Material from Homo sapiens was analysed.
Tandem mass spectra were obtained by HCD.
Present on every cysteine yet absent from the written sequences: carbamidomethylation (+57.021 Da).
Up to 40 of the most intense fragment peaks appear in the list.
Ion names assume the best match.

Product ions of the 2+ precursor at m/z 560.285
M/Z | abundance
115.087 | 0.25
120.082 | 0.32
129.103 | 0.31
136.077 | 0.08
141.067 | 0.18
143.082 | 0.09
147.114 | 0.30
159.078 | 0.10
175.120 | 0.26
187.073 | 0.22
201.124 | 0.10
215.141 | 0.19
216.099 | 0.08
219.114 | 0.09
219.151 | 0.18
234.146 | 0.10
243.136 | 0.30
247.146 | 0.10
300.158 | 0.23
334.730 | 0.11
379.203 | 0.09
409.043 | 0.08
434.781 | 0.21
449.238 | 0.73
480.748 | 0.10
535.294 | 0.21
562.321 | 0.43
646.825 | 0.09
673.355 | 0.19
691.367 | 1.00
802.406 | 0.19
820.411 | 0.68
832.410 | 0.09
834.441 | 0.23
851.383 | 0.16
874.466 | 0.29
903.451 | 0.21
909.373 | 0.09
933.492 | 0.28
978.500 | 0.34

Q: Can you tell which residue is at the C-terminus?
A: K, lysine.

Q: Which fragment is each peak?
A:
147.114,y1 +K
234.146,y2 +S
449.238,y4 +SQ
562.321,y5 +L
691.367,y6 +E
820.411,y7 +Q[+0.9840]
933.492,y8 +L
187.073,b2 +AD
300.158,b3 +L
129.103,y1-H2O
673.355,y6-H2O
802.406,y7-H2O
159.078,a2
201.124,internal LS
215.141,internal LQ[+0.9840]-CO
216.099,internal SQ
243.136,internal LQ[+0.9840]

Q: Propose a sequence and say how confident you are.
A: ADLQ[+0.9840]ELSQSK (prob. 99%)

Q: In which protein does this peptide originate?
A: X antigen family member 3 (XAGE3, Q8WTP9), residues 68 to 77 (shared; other genes: 1).

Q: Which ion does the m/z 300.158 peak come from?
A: m/z 300.158: b3, the first 3 residues (ADL), charge 1+.

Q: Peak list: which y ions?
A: y1, y2, y4, y5, y6, y7 and y8.

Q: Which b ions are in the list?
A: b2 and b3.